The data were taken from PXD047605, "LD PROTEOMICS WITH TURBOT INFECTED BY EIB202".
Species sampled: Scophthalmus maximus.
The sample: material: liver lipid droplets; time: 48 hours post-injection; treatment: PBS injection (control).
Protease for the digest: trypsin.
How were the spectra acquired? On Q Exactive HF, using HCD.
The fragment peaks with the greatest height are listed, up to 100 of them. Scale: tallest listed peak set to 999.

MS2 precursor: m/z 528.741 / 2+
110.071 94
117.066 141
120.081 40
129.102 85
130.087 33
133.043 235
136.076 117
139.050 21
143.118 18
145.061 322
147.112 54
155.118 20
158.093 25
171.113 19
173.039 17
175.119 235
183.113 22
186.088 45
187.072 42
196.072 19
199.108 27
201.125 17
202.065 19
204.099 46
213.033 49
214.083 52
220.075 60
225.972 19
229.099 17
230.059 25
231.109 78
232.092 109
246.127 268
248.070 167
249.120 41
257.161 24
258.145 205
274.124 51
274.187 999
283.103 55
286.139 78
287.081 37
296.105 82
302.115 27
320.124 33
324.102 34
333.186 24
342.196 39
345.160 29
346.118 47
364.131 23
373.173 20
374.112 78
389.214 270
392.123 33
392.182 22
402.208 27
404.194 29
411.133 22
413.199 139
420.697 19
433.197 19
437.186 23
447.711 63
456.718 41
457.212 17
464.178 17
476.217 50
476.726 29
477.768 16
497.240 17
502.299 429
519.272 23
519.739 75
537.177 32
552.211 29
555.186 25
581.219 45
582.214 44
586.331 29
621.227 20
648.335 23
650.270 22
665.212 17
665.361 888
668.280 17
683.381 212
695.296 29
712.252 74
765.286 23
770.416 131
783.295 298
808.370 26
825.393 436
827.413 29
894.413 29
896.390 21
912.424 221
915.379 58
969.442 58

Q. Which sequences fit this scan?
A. SGSC(+57.02)YLDVR
Assignment confidence: 99%

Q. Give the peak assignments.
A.
| m/z | ion |
|---|---|
| 274.187 | y2 |
| 665.361 | y5 |
| 825.393 | y6 |
| 502.299 | y4 |
| 145.061 | b2 |
| 783.295 | b7 |
| 389.214 | y3 |
| 175.119 | y1 |
| 133.043 | immonium C(cam) |
| 912.424 | y7 |
| 248.070 | SC(+57.02) internal |
| 117.066 | a2 |
| 413.199 | y6²⁺ |
| 136.076 | immonium Y |
| 232.092 | b3 |
| 296.105 | C(+57.02)Y-CO internal |
| 374.112 | b4-H2O |
| 519.739 | precursor-H2O²⁺ |
| 447.711 | y7-H2O²⁺ |
| 220.075 | SC(+57.02)-CO internal |
| 969.442 | y8 |
| 214.083 | b3-H2O |
| 476.217 | y8-H2O²⁺ |
| 204.099 | a3 |
| 456.718 | y7²⁺ |
| 324.102 | C(+57.02)Y internal |
| 392.123 | b4 |
| 537.177 | b5-H2O |
| 894.413 | y7-H2O |
| 552.211 | C(+57.02)YLD internal |
| 404.194 | y6-H2O²⁺ |
| 808.370 | y6-NH3 |
| 555.186 | b5 |
| 158.093 | y1-NH3 |
| 230.059 | SC(+57.02)-H2O internal |
| 333.186 | y5²⁺ |
| 257.161 | y2-NH3 |
| 364.131 | a4 |
| 437.186 | C(+57.02)YL internal |
| 648.335 | y5-NH3 |
| 765.286 | b7-H2O |
| 392.182 | YLD internal |
| 411.133 | SC(+57.02)Y internal |

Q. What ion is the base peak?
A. It is y2 at m/z 274.187: the last 2 residues (VR), charge 1+.

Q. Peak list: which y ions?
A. y1, y2, y3, y4, y5, y6, y7 and y8.

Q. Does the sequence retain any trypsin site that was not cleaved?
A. Zero missed sites.